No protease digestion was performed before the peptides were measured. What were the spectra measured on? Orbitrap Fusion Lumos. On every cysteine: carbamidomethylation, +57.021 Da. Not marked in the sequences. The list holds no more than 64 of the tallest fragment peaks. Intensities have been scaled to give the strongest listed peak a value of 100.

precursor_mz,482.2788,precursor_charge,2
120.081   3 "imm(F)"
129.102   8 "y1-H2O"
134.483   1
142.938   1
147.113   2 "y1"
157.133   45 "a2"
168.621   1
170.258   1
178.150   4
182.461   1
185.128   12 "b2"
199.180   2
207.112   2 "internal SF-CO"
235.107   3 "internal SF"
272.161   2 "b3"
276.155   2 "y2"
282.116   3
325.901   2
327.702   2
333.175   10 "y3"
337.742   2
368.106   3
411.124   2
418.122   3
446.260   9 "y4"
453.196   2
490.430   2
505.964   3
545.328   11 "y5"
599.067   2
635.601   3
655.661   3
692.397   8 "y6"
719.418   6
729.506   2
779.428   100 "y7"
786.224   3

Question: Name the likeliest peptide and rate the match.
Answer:
- AISFVLGEK, probability 99%

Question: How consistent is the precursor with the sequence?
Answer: The calculated value is m/z 482.2791, and the resulting error is -0.7 ppm.

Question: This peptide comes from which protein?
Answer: Structural maintenance of chromosomes protein 1A (SMC1A, Q14683), residues 44 to 52.

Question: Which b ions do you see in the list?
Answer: b2 and b3.